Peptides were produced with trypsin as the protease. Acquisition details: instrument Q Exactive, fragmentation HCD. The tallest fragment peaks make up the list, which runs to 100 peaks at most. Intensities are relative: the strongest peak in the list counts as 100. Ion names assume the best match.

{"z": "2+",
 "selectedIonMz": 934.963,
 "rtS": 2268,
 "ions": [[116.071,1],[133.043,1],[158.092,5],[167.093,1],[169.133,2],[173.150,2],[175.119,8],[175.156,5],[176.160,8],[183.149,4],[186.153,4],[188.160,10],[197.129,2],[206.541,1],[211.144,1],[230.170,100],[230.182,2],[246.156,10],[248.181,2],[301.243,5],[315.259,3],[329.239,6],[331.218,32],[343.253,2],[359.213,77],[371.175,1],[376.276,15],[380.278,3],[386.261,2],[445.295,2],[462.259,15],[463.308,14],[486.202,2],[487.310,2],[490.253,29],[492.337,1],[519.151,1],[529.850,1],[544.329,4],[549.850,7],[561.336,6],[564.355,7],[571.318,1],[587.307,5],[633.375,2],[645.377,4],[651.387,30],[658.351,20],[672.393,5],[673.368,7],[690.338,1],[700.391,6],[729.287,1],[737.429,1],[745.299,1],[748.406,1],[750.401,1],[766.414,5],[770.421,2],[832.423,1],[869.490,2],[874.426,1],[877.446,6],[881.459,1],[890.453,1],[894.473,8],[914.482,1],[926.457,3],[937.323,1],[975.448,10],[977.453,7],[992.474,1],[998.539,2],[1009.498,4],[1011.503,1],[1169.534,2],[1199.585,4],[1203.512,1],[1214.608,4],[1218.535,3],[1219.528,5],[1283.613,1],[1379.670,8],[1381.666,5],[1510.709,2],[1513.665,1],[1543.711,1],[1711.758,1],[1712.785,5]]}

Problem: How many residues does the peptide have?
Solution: Number of residues: 12.

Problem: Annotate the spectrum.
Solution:
  376.276 y1
  463.308 y2
  564.355 y3
  651.387 y4
  766.414 y5
  894.473 y6
  1009.498 y7
  1169.534 y8
  1379.670 y10
  690.338 y10(2+)
  1510.709 y11
  359.213 b1
  490.253 b2
  587.307 b3
  700.391 b4
  975.448 b6
  1218.535 b8
  445.295 y2-H2O
  633.375 y4-H2O
  748.406 y5-H2O
  877.446 y6-NH3
  992.474 y7-NH3
  331.218 a1
  462.259 a2
  672.393 a4
  183.149 int PL-CO
  211.144 int PL
  371.175 int PLC[Carbamidomethyl]
  486.202 int PLC[Carbamidomethyl]D
  519.151 int C[Carbamidomethyl]DQD
  729.287 int PLC[Carbamidomethyl]DQD
  133.043 imm C(cam)
  230.170 cleaved tag

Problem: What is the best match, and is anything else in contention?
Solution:
  [TMT6plex]-EMPLC[Carbamidomethyl]DQDSTSK[TMT6plex]	near certain

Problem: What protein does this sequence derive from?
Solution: Synaptophysin-like protein 2 (Sypl2, O89104), residues 92 to 103.

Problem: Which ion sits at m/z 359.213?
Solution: m/z 359.213 is labelled b1, which refers to the first residue (E), charge 1+.

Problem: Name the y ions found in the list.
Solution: y1, y2, y3, y4, y5, y6, y7, y8, y10 and y11.

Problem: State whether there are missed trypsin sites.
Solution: There are none.